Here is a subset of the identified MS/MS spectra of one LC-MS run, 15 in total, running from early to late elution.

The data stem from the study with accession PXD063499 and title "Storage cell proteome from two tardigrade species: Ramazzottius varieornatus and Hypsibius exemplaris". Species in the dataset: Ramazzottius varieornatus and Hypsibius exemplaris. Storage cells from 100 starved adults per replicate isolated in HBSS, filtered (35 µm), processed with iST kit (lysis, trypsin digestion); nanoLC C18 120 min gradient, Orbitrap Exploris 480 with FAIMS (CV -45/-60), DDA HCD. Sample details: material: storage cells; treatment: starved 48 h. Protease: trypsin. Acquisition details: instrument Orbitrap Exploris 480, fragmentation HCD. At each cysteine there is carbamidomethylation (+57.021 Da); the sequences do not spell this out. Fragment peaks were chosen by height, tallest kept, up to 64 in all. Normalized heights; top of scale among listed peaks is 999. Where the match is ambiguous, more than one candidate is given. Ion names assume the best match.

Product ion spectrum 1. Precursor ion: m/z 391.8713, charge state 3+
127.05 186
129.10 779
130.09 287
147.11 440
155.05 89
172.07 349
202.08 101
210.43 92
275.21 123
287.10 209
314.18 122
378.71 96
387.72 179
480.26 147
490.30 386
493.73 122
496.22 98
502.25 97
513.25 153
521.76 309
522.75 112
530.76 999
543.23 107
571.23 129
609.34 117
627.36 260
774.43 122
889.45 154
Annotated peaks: 147.11 y1 +K | 275.21 y2 +K | 490.30 y4 +TN | 627.36 y5 +H | 314.18 y5²⁺ | 774.43 y6 +F | 387.72 y6²⁺ | 889.45 y7 +D | 502.25 y8²⁺ +N | 530.76 y9²⁺ +G | 129.10 y1-H2O | 130.09 y1-NH3 | 609.34 y5-H2O | 378.71 y6-H2O²⁺ | 493.73 y8-NH3²⁺ | 521.76 y9-H2O²⁺ | 172.07 GN internal
Best hit: LGNDFHTNKK
Certainty: 99%
Competing matches: none close
Matched intensity: 78%

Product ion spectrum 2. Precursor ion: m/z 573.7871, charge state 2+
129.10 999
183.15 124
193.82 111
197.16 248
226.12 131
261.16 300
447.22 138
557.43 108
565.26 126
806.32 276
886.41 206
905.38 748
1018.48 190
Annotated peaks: 261.16 y2 +NK | 447.22 y4 +AD | 806.32 y7 +DED | 905.38 y8 +V | 1018.48 y9 +I | 886.41 b8 | 129.10 y1-H2O | 565.26 precursor-NH3²⁺
Best hit: KIVDEDADNK
Certainty: 99%
Competing matches: none close
Matched intensity: 80%

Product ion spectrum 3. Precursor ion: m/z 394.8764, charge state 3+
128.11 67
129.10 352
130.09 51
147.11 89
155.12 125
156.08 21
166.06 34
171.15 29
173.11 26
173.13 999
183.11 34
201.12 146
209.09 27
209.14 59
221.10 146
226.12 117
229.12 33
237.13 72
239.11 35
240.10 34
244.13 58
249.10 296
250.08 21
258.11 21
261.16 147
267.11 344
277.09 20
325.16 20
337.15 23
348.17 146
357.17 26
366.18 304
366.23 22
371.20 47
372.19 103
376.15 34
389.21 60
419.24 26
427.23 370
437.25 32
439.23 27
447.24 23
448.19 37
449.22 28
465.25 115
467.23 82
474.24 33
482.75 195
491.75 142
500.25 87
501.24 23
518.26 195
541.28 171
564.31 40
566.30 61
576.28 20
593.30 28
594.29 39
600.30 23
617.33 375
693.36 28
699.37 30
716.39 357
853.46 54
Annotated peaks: 147.11 y1 +K | 261.16 y2 +N | 389.21 y3 +Q | 518.26 y4 +E | 617.33 y5 +V | 716.39 y6 +V | 853.46 y7 +H | 427.23 y7²⁺ | 491.75 y8²⁺ +E | 541.28 y9²⁺ +V | 201.12 b2 +TV | 467.23 b4 +EH | 566.30 b5 +V | 129.10 y1-H2O | 130.09 y1-NH3 | 244.13 y2-NH3 | 371.20 y3-H2O | 372.19 y3-NH3 | 500.25 y4-H2O | 600.30 y5-NH3 | 699.37 y6-NH3 | 482.75 y8-H2O²⁺ | 183.11 b2-H2O | 449.22 b4-H2O | 173.13 a2 | 439.23 a4 | 209.14 HV-CO internal | 229.12 VE internal | 237.13 HV internal | 239.11 EH-CO internal | 240.10 EQ-H2O internal | 249.10 EH-H2O internal | 258.11 EQ internal | 267.11 EH internal | 348.17 VEH-H2O internal | 357.17 VEQ internal | 366.18 VEH internal | 465.25 VEHV internal
Best hit: TVEHVVEQNK
Certainty: 99%
Competing matches: none close
Matched intensity: 84%

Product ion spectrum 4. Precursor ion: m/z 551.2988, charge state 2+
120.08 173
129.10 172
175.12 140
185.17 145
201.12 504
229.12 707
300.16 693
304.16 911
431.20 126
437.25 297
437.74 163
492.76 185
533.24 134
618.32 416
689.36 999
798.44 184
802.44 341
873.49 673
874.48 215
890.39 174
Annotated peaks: 175.12 y1 +R | 304.16 y2 +E | 618.32 y5 +AKD | 689.36 y6 +A | 802.44 y7 +L | 437.25 y8²⁺ +A | 229.12 b2 +VE | 300.16 b3 +A | 798.44 b8 | 492.76 y9-H2O²⁺ | 201.12 a2
Best hit: VEALAAKDER
Certainty: 99%
Competing matches: none close
Matched intensity: 73%

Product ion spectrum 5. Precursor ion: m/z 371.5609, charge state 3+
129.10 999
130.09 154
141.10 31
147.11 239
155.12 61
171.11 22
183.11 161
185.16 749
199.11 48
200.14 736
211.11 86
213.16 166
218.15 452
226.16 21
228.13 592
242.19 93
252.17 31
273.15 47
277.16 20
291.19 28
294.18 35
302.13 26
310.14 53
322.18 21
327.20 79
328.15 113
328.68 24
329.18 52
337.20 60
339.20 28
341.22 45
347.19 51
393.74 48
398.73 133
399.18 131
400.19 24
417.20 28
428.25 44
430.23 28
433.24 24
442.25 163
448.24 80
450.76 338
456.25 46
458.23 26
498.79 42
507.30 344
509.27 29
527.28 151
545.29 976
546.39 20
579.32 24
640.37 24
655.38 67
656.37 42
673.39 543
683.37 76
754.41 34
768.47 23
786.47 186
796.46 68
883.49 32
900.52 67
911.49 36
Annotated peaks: 147.11 y1 +K | 218.15 y2 +A | 347.19 y3 +E | 448.24 y4 +T | 545.29 y5 +P | 273.15 y5²⁺ | 673.39 y6 +K | 337.20 y6²⁺ | 786.47 y7 +I | 393.74 y7²⁺ | 900.52 y8 +N | 450.76 y8²⁺ | 507.30 y9²⁺ +L | 213.16 b2 +VL | 327.20 b3 +N | 129.10 y1-H2O | 130.09 y1-NH3 | 200.14 y2-H2O | 329.18 y3-H2O | 430.23 y4-H2O | 527.28 y5-H2O | 655.38 y6-H2O | 328.68 y6-NH3²⁺ | 768.47 y7-H2O | 883.49 y8-NH3 | 442.25 y8-NH3²⁺ | 498.79 y9-NH3²⁺ | 185.16 a2 | 171.11 PT-CO internal | 199.11 PT internal | 226.16 KP internal | 228.13 LN internal | 242.19 IK internal | 302.13 TEA internal | 310.14 PTE-H2O internal | 328.15 PTE internal | 341.22 LNI internal | 456.25 KPTE internal
Best hit: VLNIKPTEAK
Certainty: 99%
Competing matches: none close
Matched intensity: 86%

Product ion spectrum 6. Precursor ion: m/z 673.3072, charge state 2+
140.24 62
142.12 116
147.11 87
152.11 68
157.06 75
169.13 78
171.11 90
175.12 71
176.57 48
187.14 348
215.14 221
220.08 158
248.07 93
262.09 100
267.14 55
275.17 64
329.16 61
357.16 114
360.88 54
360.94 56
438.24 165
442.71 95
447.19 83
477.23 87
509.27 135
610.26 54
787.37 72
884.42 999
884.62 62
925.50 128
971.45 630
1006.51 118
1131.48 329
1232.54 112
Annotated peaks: 147.11 y1 +K | 275.17 y3 +GA | 438.24 y4 +Y | 509.27 y5 +A | 787.37 y7 +DY | 884.42 y8 +P | 442.71 y8²⁺ | 971.45 y9 +S | 1131.48 y10 +C | 1232.54 y11 +T | 215.14 b2 +LT | 477.23 y9-H2O²⁺ | 357.16 b3-H2O | 187.14 a2 | 220.08 CS-CO internal | 248.07 CS internal | 262.09 TC internal | 447.19 PDYA internal | 610.26 PDYAY internal
Best hit: LTCSPDYAYGAK
Certainty: 99%
Competing matches: none close
Matched intensity: 78%

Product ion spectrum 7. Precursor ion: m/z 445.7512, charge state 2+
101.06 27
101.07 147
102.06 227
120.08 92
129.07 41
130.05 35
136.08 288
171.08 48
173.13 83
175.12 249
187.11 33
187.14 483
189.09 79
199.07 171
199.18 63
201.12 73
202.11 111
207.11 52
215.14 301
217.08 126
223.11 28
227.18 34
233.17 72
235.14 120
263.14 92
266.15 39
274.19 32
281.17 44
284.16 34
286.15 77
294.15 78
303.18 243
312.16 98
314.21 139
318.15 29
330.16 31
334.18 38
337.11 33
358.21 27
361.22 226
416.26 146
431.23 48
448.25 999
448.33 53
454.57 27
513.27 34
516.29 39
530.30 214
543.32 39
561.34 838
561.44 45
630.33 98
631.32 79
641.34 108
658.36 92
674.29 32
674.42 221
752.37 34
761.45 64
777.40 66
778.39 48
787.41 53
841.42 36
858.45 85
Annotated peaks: 175.12 y1 +R | 274.19 y2 +V | 361.22 y3 +S | 448.25 y4 +S | 561.34 y5 +L | 281.17 y5²⁺ | 674.42 y6 +I | 761.45 y7 +S | 217.08 b2 +ES | 431.23 y4-NH3 | 543.32 y5-H2O | 199.07 b2-H2O | 312.16 b3-H2O | 102.06 a1 | 189.09 a2 | 173.13 SI-CO internal | 199.18 IL-CO internal | 201.12 SI internal | 227.18 IL internal | 314.21 SIL internal
Best hit: ESILSSVR
Certainty: 99%
Competing matches: none close
Matched intensity: 50%

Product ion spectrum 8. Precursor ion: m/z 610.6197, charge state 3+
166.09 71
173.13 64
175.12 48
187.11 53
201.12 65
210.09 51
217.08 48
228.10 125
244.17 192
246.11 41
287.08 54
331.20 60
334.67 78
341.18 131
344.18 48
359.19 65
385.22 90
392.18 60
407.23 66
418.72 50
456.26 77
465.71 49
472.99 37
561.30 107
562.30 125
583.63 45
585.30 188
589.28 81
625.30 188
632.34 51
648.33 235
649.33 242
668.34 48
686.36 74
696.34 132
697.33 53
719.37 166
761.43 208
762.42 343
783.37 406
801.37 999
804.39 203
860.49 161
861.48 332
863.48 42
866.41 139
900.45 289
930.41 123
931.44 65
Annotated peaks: 244.17 y2 +PK | 407.23 y3 +Y | 625.30 y5 +AM[Oxidation] | 696.34 y6 +A | 783.37 y7 +S | 392.18 y7²⁺ | 930.41 y8 +M[Oxidation] | 465.71 y8²⁺ | 385.22 b3 +RID | 456.26 b4 +A | 585.30 b5 +E | 686.36 b6 +T | 801.37 b7 +D | 900.45 b8 +V | 719.37 y7-CH4SO | 866.41 y8-CH4SO | 668.34 b6-H2O | 334.67 b6-H2O²⁺ | 589.28 precursor-CH4SO³⁺ | 217.08 TD internal
Best hit: RIDAETDVM[Oxidation]SAAM[Oxidation]YPK
Certainty: 99%
Competing matches: none close
Matched intensity: 52%

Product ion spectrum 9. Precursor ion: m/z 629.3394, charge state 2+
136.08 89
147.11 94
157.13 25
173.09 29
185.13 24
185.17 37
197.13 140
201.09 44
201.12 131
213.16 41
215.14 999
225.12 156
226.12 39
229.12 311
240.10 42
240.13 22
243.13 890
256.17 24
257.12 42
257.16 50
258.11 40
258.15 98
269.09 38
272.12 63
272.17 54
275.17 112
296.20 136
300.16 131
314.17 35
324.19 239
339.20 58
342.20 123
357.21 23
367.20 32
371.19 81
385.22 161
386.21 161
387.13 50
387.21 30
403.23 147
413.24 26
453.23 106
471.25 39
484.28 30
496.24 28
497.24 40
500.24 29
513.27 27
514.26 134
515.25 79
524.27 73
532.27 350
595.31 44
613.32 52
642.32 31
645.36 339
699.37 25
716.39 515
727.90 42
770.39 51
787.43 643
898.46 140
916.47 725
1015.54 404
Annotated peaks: 147.11 y1 +K | 275.17 y2 +Q | 403.23 y3 +Q | 532.27 y4 +E | 645.36 y5 +I | 716.39 y6 +A | 787.43 y7 +A | 916.47 y8 +E | 1015.54 y9 +V | 243.13 b2 +EL | 342.20 b3 +V | 471.25 b4 +E | 613.32 b6 +AA | 257.16 y2-H2O | 258.15 y2-NH3 | 386.21 y3-NH3 | 514.26 y4-H2O | 515.25 y4-NH3 | 699.37 y6-NH3 | 385.22 y7-H2O²⁺ | 898.46 y8-H2O | 225.12 b2-H2O | 324.19 b3-H2O | 453.23 b4-H2O | 524.27 b5-H2O | 595.31 b6-H2O | 215.14 a2 | 157.13 AI-CO internal | 173.09 EA-CO internal | 185.13 AI internal | 185.17 LV-CO internal | 201.09 EA internal | 201.12 VE-CO internal | 213.16 LV internal | 229.12 VE internal | 240.10 EQ-H2O internal | 256.17 AAI internal | 257.12 QQ internal | 258.11 EQ internal | 272.12 EAA internal | 300.16 VEA internal | 314.17 AIE internal | 371.19 IEQ internal | 413.24 LVEA internal
Best hit: ELVEAAIEQQK
Certainty: 99%
Competing matches: none close
Matched intensity: 89%

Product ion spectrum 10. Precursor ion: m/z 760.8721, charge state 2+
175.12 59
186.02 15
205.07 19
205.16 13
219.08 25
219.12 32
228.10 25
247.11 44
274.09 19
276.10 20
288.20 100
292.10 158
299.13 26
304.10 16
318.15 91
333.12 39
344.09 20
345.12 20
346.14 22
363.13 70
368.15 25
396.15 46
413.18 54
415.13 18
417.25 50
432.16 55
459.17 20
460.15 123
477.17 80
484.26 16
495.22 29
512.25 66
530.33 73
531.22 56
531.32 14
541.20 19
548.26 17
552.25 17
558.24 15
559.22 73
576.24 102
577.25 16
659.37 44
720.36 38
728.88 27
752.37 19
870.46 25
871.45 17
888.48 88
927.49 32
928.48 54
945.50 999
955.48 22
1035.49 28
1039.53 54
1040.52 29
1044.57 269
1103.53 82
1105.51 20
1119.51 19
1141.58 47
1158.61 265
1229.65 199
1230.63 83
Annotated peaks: 175.12 y1 +R | 288.20 y2 +L | 417.25 y3 +E | 530.33 y4 +L | 659.37 y5 +E | 888.48 y7 +QT | 945.50 y8 +G | 1044.57 y9 +V | 1158.61 y10 +N | 1229.65 y11 +A | 292.10 b3 +SGM[Oxidation] | 363.13 b4 +A | 477.17 b5 +N | 576.24 b6 +V | 870.46 y7-H2O | 871.45 y7-NH3 | 927.49 y8-H2O | 1141.58 y10-NH3 | 228.10 b3-CH4SO | 274.09 b3-H2O | 299.13 b4-CH4SO | 345.12 b4-H2O | 413.18 b5-CH4SO | 459.17 b5-H2O | 460.15 b5-NH3 | 512.25 b6-CH4SO | 558.24 b6-H2O | 559.22 b6-NH3 | 752.37 precursor-NH3²⁺ | 205.07 GM[Oxidation] internal | 219.08 M[Oxidation]A internal | 276.10 GM[Oxidation]A internal | 333.12 M[Oxidation]AN internal
Best hit: SGM[Oxidation]ANVGQTELELR
Certainty: 99%
Competing matches: none close
Matched intensity: 76%

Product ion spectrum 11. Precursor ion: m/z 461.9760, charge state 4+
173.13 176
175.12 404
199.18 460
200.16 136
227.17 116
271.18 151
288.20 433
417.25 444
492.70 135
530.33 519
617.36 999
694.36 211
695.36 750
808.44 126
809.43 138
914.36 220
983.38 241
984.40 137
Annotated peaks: 175.12 y1 +R | 288.20 y2 +L | 417.25 y3 +E | 530.33 y4 +I | 617.36 y5 +S | 271.18 y2-NH3 | 983.38 b10-H2O
Best hit: M[Oxidation]SLHEAGDGSNLSIELR
Certainty: 90%
Competing matches: none close
Matched intensity: 55%

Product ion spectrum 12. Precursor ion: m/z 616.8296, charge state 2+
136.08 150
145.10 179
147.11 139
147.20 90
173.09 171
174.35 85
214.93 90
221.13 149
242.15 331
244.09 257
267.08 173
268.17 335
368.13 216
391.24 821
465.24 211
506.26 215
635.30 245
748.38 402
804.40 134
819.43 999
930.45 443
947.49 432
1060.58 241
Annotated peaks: 147.11 y1 +K | 391.24 y3 +PF | 506.26 y4 +D | 635.30 y5 +E | 748.38 y6 +L | 819.43 y7 +A | 947.49 y8 +Q | 1060.58 y9 +L | 173.09 b2 +AT | 930.45 y8-NH3 | 465.24 y8-H2O²⁺ | 268.17 b3-H2O | 145.10 a2 | 242.15 LQ internal
Best hit: ATLQALEDPFK
Certainty: 99%
Competing matches: none close
Matched intensity: 79%

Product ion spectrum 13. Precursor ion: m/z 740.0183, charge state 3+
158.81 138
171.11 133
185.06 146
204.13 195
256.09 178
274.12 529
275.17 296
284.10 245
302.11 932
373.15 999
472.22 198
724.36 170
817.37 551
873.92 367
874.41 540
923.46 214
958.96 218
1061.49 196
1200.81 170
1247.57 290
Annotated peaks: 204.13 y2 +GK | 275.17 y3 +A | 1061.49 y9 | 1247.57 y11 +DA | 817.37 y15²⁺ | 873.92 y16²⁺ +I | 923.46 y17²⁺ +V | 958.96 y18²⁺ +A | 302.11 b2 +DW | 373.15 b3 +A | 472.22 b4 +V | 284.10 b2-H2O | 274.12 a2 | 171.11 AV internal
Best hit: DWAVIGESLDAHQETYQAGK
Certainty: 90%
Competing matches: none close
Matched intensity: 80%

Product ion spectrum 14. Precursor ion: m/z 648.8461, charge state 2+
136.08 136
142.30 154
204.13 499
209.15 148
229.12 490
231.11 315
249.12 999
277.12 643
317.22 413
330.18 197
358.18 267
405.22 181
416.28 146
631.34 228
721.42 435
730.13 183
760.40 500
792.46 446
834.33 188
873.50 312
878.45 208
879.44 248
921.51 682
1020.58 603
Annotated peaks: 204.13 y2 +GK | 317.22 y3 +I | 721.42 y7 | 792.46 y8 +A | 921.51 y9 +E | 1020.58 y10 +V | 277.12 b2 +EF | 358.18 b3-H2O | 249.12 a2 | 229.12 VE internal | 405.22 SFAV internal
Best hit: EFVEASFAVIGK
Certainty: 99%
Competing matches: none close
Matched intensity: 66%

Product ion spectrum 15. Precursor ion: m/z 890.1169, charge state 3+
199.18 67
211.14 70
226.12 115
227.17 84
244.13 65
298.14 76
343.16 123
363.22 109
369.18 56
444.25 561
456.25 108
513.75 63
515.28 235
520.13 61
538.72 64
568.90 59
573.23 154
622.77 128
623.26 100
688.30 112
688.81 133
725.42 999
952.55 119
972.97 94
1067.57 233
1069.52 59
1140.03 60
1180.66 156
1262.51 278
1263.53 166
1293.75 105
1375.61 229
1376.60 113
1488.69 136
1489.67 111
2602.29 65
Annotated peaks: 444.25 y4 | 515.28 y5 +A | 725.42 y7 +PI | 363.22 y7²⁺ | 952.55 y9 +NI | 1067.57 y10 +D | 1180.66 y11 +I | 1293.75 y12 +I | 244.13 b2 +DK | 538.72 b10²⁺ | 1262.51 b12 +SV | 1375.61 b13 +I | 688.30 b13²⁺ | 1488.69 b14 +I | 226.12 b2-H2O | 573.23 b11-H2O²⁺ | 622.77 b12-H2O²⁺ | 623.26 b12-NH3²⁺ | 199.18 II-CO internal | 211.14 IP internal | 227.17 II internal | 298.14 PAE internal | 343.16 IDN internal | 456.25 IIDN internal | 688.81 b13²⁺ M+1
Best hit: DKPSEDAGM[Oxidation]ESVIIIDNIPIAPAEK
Certainty: 90%
Competing matches: none close
Matched intensity: 83%